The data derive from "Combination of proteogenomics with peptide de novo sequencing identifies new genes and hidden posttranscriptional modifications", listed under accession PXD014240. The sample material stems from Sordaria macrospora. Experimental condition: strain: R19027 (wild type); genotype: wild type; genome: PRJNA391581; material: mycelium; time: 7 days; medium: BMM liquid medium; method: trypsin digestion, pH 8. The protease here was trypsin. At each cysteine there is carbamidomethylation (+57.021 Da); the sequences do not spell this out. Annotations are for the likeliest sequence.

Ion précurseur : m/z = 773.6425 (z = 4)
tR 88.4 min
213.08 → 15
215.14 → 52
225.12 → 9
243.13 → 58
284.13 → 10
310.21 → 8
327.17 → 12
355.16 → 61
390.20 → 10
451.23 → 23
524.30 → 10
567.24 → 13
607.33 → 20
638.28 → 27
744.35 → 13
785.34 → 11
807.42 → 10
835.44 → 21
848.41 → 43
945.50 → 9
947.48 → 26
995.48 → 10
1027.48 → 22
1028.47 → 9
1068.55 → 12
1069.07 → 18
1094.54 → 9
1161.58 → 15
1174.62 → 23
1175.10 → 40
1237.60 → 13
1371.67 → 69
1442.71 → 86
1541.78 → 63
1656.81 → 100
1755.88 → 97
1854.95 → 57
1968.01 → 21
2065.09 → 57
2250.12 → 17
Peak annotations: 607.33 = y4; 835.44 = y6 +ID; 1371.67 = y12; 1442.71 = y13 +A; 1541.78 = y14 +V; 1656.81 = y15 +D; 1755.88 = y16 +V; 1854.95 = y17 +V; 1968.01 = y18 +L; 2065.09 = y19 +P; 1068.55 = y20++ +A; 1174.62 = y22++ +PD; 243.13 = b2 +EL; 390.20 = b3 +F; 744.35 = b7; 1027.48 = b10 +PDA; 1237.60 = b12 +PL; 225.12 = b2-H2O; 215.14 = a2; 284.13 = int(PDA); 310.21 = int(PLV); 355.16 = int(PGAE); 524.30 = int(PLVVD); 567.24 = int(PGAEPD)
Matches:
1) ELFPGAEPDAPLVVDVAGGLGHDIDEFRR, probability 0.99
Modifications: none | Precursor error: -0.1 ppm | Intensity explained: 75% | Cleavages seen: 14 of 28 | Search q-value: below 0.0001 | Protein: O-methyltransferase C-terminal domain-containing protein (SMACR_03563, A0A8S9A4Q8) | Residues: 236-264 | Order not shown by the fragments: E1-L2, P4-E7, P8-D9, G18-D23, I24-D25, E26-R29